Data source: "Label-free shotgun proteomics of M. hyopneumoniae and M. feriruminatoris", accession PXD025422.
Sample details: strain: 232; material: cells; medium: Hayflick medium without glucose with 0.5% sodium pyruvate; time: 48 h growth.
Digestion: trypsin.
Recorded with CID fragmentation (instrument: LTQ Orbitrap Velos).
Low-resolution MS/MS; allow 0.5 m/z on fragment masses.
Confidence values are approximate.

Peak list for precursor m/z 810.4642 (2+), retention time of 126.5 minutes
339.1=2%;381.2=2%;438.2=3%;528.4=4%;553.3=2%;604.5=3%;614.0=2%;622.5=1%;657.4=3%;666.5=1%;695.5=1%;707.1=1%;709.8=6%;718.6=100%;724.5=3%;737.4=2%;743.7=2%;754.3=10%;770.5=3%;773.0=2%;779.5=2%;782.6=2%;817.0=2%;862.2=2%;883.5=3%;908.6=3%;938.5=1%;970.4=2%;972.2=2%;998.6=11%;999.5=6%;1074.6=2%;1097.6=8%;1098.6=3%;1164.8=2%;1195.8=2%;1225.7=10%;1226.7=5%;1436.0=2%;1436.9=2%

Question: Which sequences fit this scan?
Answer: IAPIQVDILEFFSK
Posterior probability: 0.90

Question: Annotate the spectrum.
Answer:
- y4, 528.4
- b6-H2O, 604.5
- b6, 622.5
- y5, 657.4
- y12++, 718.6
- b7, 737.4
- y13++, 754.3
- y6, 770.5
- y7, 883.5
- y8, 998.6
- y8 iso1, 999.5
- b10-H2O, 1074.6
- y9, 1097.6
- y9 iso1, 1098.6
- y10, 1225.7
- y10 iso1, 1226.7
- y12, 1436.0
- y12 iso1, 1436.9

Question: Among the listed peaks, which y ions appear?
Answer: y4, y5, y6, y7, y8, y9, y10, y12 and y13.

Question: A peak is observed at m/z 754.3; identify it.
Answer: m/z 754.3: y13++, the last 13 residues (APIQVDILEFFSK), charge 2+.

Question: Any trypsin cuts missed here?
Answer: Count: 0.